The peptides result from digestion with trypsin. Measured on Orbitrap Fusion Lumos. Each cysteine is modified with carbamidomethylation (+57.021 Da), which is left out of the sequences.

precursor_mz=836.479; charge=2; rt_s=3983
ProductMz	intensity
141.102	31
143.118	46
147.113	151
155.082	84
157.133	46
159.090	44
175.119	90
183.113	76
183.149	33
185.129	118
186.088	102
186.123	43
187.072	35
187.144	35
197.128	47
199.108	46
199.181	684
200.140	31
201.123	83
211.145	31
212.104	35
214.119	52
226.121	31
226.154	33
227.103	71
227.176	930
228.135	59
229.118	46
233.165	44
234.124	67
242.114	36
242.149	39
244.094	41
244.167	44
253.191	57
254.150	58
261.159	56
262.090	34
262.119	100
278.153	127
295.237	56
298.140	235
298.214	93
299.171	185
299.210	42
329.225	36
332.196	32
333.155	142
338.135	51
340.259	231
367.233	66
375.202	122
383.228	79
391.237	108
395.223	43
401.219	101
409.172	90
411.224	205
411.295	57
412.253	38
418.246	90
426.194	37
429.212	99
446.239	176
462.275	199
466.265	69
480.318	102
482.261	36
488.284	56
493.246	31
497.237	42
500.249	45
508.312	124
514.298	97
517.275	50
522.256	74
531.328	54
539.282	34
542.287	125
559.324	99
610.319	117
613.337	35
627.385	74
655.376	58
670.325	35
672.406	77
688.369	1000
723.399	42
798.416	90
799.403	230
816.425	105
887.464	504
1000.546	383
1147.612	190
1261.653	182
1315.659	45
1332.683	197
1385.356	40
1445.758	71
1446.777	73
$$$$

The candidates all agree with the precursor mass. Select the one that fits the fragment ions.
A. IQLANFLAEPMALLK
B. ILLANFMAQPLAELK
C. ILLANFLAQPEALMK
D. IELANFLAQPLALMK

Selected: C, ILLANFLAQPEALMK. How many b and y ions does each candidate match? 4 for A, 11 for B, 16 for C and 7 for D.

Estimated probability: 99%
Annotation:
- 688.369: y6
- 227.176: b2
- 199.181: a2
- 887.464: y8
- 1000.546: y9
- 298.140: internal-PEA
- 340.259: b3
- 799.403: y7-NH3
- 411.224: internal-PEAL
- 462.275: y4
- 1332.683: y12
- 1147.612: y10
- 299.171: internal-LAN
- 1261.653: y11
- 446.239: internal-LANF
- 147.113: y1
- 333.155: internal-ANF
- 278.153: y2
- 508.312: b5-NH3
- 375.202: internal-NFL
- 185.129: internal-LA
- 391.237: y3
- 816.425: y7
- 186.088: internal-AN
- 262.119: internal-NF
- 298.214: internal-LLA
- 798.416: y7-H2O
- 672.406: b6
- 227.103: internal-PE
- 234.124: internal-NF-CO
- 655.376: b6-NH3
- 411.295: b4
- 261.159: internal-FL
- 157.133: internal-LA-CO
- 199.108: internal-PE-CO
- 1315.659: y12-NH3
- 233.165: internal-FL-CO
- 723.399: y13²⁺
- 412.253: internal-LLAN
- 332.196: internal-FLA